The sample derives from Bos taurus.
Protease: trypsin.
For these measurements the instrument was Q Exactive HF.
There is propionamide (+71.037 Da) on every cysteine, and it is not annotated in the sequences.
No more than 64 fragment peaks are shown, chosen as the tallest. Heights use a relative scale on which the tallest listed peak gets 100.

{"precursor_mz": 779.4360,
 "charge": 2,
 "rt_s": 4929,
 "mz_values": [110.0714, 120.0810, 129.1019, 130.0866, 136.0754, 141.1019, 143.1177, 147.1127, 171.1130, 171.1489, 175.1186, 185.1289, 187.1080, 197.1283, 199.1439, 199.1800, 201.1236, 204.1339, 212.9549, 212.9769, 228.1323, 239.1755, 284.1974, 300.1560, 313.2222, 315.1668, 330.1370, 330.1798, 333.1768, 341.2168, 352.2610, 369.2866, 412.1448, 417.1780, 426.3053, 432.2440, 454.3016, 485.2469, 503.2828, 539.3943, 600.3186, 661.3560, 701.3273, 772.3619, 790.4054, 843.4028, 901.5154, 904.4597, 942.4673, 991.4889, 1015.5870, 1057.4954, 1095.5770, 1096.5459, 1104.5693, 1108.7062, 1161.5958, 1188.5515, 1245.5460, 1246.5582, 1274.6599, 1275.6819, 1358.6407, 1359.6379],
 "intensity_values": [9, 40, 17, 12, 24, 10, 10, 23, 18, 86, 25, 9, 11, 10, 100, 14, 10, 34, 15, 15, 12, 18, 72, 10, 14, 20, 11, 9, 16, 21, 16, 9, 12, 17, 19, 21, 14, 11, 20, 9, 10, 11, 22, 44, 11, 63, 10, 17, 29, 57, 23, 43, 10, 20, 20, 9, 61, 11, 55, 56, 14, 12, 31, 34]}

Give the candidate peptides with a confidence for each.
1. LGLLGLSNCLAVEGK - 0.99

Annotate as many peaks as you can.
m/z 147.1127: y1 +K
m/z 204.1339: y2 +G
m/z 333.1768: y3 +E
m/z 432.2440: y4 +V
m/z 503.2828: y5 +A
m/z 790.4054: y7 +CL
m/z 904.4597: y8 +N
m/z 991.4889: y9 +S
m/z 1104.5693: y10 +L
m/z 1161.5958: y11 +G
m/z 171.1130: b2 +LG
m/z 284.1974: b3 +L
m/z 454.3016: b5 +LG
m/z 129.1019: y1-H2O
m/z 130.0866: y1-NH3
m/z 187.1080: y2-NH3
m/z 315.1668: y3-H2O
m/z 143.1177: a2
m/z 426.3053: a5
m/z 300.1560: internal-AVE
m/z 341.2168: internal-GLLG
Apparently also in the isolation window: VVIGMDVAASEFYR, 2+, precursor 778.89. Ions: y1 175.1186, b2 199.1439, y3 485.2469, y5 701.3273, y6 772.3619, y7 843.4028, y8 942.4673, y9 1057.4954, y12 1358.6407